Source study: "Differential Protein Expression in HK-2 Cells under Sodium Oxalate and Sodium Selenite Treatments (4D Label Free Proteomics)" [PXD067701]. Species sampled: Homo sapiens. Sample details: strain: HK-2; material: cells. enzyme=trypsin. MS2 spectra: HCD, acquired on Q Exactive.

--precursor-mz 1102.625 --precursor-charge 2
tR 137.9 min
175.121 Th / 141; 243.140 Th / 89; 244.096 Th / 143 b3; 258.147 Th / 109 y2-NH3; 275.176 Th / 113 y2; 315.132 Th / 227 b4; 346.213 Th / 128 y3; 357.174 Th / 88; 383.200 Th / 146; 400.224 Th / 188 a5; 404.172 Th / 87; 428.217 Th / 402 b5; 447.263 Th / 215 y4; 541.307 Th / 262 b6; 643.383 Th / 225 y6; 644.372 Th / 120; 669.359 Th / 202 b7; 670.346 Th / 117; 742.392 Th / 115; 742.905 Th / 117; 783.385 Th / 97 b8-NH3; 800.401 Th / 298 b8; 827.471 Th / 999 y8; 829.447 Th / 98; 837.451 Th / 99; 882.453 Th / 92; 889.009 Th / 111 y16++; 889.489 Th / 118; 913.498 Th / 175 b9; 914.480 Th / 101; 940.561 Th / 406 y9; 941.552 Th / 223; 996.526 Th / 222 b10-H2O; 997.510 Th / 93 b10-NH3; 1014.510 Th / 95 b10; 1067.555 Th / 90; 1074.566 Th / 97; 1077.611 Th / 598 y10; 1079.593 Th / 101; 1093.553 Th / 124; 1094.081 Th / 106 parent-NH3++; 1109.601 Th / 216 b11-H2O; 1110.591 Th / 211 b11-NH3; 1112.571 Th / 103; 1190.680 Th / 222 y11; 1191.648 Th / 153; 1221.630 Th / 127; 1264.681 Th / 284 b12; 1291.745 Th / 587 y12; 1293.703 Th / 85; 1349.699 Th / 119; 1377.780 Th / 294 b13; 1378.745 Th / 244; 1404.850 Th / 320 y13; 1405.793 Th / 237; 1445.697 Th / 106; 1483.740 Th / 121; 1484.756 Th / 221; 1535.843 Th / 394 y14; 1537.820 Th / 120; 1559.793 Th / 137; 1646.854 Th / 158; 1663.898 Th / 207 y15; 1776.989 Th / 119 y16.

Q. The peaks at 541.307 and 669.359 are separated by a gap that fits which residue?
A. It works out to 128.052, which fits glutamine (Q) (residue mass 128.059).

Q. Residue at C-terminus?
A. Lysine, symbol K.

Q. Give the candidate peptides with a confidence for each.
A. AGDALLQMITIHLPSPVTAQK
Assignment confidence: firm

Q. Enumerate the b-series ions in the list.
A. b3, b4, b5, b6, b7, b8, b9, b10, b12 and b13.

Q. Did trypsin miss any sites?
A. None.

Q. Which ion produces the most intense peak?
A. What appears at m/z 827.471 is y8, namely the last 8 residues (PSPVTAQK), charge 1+.